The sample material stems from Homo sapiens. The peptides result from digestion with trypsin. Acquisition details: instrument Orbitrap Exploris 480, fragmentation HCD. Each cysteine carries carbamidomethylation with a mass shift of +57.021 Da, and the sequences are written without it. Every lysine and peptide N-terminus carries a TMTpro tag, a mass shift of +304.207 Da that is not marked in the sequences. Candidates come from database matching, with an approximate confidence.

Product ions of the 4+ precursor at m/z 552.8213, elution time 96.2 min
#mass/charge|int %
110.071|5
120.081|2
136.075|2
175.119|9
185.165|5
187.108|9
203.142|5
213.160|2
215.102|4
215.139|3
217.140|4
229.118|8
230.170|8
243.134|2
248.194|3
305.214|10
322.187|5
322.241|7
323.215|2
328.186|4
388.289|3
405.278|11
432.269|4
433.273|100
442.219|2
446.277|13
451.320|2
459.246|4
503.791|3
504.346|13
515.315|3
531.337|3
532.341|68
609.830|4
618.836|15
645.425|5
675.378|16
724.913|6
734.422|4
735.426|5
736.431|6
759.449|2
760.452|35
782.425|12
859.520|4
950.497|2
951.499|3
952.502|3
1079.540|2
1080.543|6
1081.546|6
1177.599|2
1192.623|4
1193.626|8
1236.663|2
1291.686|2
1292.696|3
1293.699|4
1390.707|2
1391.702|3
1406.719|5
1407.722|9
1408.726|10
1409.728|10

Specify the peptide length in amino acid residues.
It has 13 residues.

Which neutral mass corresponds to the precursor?
With 1.00728 as the proton mass, (m/z − 1.00728) × 4 = 2207.256 Da.

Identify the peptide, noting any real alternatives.
QVIDVLETDKHFR
P(correct): 99%

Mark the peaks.
433.273 -> b1 | 532.341 -> b2 | 760.452 -> b4 | 675.378 -> y8++ | 618.836 -> y7++ | 504.346 -> a2 | 446.277 -> y4++ | 782.425 -> y10++ | 405.278 -> a1 | 305.214 -> cleaved tag | 175.119 -> y1 | 187.108 -> internal DV-CO | 229.118 -> internal ID | 724.913 -> y9++ | 110.071 -> H immonium | 185.165 -> internal VI-CO | 645.425 -> b3 | 322.187 -> y2 | 215.102 -> internal DV | 859.520 -> b5 | 459.246 -> y3 | 328.186 -> internal VID | 609.830 -> y7-H2O++ | 503.791 -> y5++ | 215.139 -> internal LE-CO | 515.315 -> b2-NH3 | 442.219 -> y3-NH3 | 213.160 -> internal VI | 120.081 -> F immonium | 243.134 -> internal LE | 1236.663 -> y7

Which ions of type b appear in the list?
b1, b2, b3, b4 and b5.

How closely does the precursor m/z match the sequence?
The calculated value is m/z 552.8213, and the resulting error is +0.1 ppm.